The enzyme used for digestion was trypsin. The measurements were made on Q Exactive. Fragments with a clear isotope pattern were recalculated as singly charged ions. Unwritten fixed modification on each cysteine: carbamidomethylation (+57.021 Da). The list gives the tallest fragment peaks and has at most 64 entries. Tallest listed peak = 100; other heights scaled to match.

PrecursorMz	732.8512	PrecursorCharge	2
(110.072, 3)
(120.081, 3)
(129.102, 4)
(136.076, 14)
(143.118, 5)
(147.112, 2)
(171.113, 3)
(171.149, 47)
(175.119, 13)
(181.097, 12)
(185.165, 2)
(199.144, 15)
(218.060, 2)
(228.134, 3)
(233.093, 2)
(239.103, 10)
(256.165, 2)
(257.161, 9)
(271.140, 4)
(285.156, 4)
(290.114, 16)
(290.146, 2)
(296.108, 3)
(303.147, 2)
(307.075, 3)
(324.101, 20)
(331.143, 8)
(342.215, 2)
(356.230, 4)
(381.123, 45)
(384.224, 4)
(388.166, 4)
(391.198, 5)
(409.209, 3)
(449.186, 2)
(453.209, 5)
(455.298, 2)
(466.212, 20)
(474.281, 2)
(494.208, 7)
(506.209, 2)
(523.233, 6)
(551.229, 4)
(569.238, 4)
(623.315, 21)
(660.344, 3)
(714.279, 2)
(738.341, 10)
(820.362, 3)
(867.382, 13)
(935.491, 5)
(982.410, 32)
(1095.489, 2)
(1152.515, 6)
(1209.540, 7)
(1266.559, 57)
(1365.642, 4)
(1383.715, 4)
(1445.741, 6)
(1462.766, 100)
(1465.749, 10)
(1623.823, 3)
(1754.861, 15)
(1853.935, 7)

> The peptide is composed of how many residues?
14 residues long.

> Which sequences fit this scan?
VVGGGIDEDGLYDR [0.99]

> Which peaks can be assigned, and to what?
175.119  y1
290.146  y2
453.209  y3
623.315  y5
738.341  y6
867.382  y7
982.410  y8
1095.489  y9
1152.515  y10
1209.540  y11
1266.559  y12
199.144  b2
256.165  b3
171.149  a2
228.134  int. GGI
271.140  int. VGGG
285.156  int. GGGI
136.076  imm(Y)

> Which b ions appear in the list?
b2 and b3.

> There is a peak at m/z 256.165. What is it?
The ion b3 gives the peak at m/z 256.165; it corresponds to the first 3 residues (VVG), charge 1+.